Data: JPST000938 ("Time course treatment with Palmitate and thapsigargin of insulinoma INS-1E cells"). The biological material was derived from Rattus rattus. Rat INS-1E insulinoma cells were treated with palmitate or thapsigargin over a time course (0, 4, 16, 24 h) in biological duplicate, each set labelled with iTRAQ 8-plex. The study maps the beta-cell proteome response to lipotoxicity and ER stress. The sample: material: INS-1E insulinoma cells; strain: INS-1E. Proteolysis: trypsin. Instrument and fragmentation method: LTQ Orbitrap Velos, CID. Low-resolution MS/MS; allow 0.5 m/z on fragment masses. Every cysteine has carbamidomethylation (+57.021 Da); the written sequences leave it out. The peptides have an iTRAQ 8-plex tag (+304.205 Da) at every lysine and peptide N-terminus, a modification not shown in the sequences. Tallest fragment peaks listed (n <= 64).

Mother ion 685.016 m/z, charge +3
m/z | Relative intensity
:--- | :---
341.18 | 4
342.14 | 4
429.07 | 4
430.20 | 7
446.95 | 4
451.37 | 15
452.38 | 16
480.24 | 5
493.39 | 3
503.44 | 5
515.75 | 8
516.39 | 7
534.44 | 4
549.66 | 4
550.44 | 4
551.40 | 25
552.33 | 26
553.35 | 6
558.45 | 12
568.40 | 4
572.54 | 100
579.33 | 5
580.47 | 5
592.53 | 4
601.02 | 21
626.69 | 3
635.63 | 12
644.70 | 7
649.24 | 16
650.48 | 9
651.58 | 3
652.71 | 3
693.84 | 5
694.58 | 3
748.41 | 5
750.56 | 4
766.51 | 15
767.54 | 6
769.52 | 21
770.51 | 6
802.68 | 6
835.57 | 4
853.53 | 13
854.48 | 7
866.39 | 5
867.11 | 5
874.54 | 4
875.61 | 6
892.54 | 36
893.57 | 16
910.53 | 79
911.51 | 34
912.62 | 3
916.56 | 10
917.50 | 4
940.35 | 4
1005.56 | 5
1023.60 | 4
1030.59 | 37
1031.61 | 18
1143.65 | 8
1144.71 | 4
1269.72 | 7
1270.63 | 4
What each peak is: y3 451.37; y4 552.33; y6 766.51; y7 853.53; y8 910.53; y9 1023.60; b1 452.38; b2 551.40; b3 769.52; b4 916.56; b5 1030.59; b6 1143.65; b6++ 572.54; b7++ 601.02; b12++ 875.61; y6-H2O 748.41; y9-H2O 1005.56; b8-H2O 1269.72; b8-H2O++ 635.63; y4 isotope 553.35; y6 isotope 767.54; b3 isotope 770.51; y7 isotope 854.48; y8 isotope 911.51; b4 isotope 917.50; b5 isotope 1031.61; b6 isotope 1144.71; b8-H2O isotope 1270.63
Call: FVW[Dioxidation]FNIGSVDTFER (90%)
Elemental formula: C89[13C]7H137N22[15N]O27; Cleavages seen: 11 of 13; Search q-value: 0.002; Observed mass: 2052.026 Da; Residues whose order the peaks leave open: V9-D10, E13-R14